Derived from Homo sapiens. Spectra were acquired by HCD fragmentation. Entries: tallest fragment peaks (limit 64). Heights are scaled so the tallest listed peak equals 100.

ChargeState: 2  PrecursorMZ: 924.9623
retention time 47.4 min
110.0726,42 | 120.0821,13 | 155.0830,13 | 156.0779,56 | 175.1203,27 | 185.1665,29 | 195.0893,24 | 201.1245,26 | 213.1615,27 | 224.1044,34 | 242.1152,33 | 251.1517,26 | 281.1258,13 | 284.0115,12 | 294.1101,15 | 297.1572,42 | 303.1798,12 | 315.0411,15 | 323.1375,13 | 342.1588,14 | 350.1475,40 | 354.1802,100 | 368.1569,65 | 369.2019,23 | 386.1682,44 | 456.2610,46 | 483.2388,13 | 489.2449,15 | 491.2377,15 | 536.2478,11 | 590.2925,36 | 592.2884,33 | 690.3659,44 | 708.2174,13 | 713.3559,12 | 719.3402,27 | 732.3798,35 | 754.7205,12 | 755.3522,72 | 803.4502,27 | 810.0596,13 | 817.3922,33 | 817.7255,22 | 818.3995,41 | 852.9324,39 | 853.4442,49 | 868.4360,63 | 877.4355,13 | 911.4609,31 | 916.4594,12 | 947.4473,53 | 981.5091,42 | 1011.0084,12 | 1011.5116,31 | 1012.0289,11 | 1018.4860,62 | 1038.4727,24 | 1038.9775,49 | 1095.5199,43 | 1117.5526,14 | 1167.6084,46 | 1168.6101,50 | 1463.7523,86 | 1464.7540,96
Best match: SGPGSPAQWLLYTHPTH
Estimated confidence: 0.99
Next best: -
Elemental formula: C85H121N23O24; Monoisotopic mass: 1847.8955 Da; Explained intensity: 48%; Cleavages seen: 10 of 16; Source protein: Sialidase-2 (NEU2, Q9Y3R4); Position in protein: 284-300; Observed mass: 1847.910 Da
Fragment matches:
110.07,immonium H
155.08,GP internal
156.08,y1
224.10,b3-H2O
242.12,b3
281.13,b4-H2O
297.16,PAQ internal
354.18,y3
368.16,b5-H2O
386.17,b5
483.24,PAQW internal
491.24,y4
536.25,b7-H2O
592.29,y5
732.38,y12++
755.35,y6
852.93,y15++
868.44,y7
1167.61,y9
1168.61,y9 13C
1463.75,y12
1464.75,y12 13C